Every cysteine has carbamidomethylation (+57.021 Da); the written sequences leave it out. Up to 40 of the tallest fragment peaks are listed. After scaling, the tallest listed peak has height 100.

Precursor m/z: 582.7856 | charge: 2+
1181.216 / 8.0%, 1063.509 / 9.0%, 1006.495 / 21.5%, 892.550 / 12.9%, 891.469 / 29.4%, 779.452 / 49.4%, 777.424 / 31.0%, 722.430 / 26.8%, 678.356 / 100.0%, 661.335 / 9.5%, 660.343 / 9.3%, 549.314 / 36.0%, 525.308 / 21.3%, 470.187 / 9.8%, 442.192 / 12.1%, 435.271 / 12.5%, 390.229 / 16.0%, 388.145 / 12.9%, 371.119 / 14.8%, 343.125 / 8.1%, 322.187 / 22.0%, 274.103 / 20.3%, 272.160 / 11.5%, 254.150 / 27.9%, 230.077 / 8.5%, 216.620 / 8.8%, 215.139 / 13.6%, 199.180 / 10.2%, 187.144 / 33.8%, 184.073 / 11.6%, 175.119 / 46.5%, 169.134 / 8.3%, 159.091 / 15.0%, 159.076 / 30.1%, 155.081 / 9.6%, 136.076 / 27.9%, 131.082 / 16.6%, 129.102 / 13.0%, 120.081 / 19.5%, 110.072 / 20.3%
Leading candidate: TGDNVENLFR
Confidence: near certain
Next best: n/a
Modified residues: none | Elemental formula: C49H77N15O18 | Theoretical neutral mass: 1163.5571 Da | From protein: Gtp-binding protein rab5 (A0A0F7STW0) | Residues: 153-162 | Observed mass: 1163.557 Da | Residues the ladder does not order: none
Peaks accounted for:
1181.216 / 8.0% (unassigned), 1063.509 / 9.0% (y9), 1006.495 / 21.5% (y8), 892.550 / 12.9% (unassigned), 891.469 / 29.4% (y7), 779.452 / 49.4% (unassigned), 777.424 / 31.0% (y6), 722.430 / 26.8% (unassigned), 678.356 / 100.0% (y5), 661.335 / 9.5% (y5-17), 660.343 / 9.3% (y5-18), 549.314 / 36.0% (y4), 525.308 / 21.3% (unassigned), 470.187 / 9.8% (b5-17), 442.192 / 12.1% (unassigned), 435.271 / 12.5% (y3), 390.229 / 16.0% (unassigned), 388.145 / 12.9% (b4), 371.119 / 14.8% (b4-17), 343.125 / 8.1% (unassigned), 322.187 / 22.0% (y2), 274.103 / 20.3% (b3), 272.160 / 11.5% (unassigned), 254.150 / 27.9% (unassigned), 230.077 / 8.5% (internal DN), 216.620 / 8.8% (unassigned), 215.139 / 13.6% (unassigned), 199.180 / 10.2% (unassigned), 187.144 / 33.8% (unassigned), 184.073 / 11.6% (unassigned), 175.119 / 46.5% (y1), 169.134 / 8.3% (unassigned), 159.091 / 15.0% (unassigned), 159.076 / 30.1% (b2), 155.081 / 9.6% (unassigned), 136.076 / 27.9% (unassigned), 131.082 / 16.6% (a2), 129.102 / 13.0% (unassigned), 120.081 / 19.5% (immonium F), 110.072 / 20.3% (unassigned)

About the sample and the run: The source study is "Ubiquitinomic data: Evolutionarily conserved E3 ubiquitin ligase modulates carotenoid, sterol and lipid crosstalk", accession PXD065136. Source organism: Phaffia rhodozyma. Conditions of this sample: strain: CBS 6938; genotype: wild type; material: cells; time: 12 h culture; extract: K-ε-GG ubiquitin remnant peptide enrichment. Proteolysis was carried out with trypsin. Fragmentation by HCD; spectra measured on Q Exactive HF-X.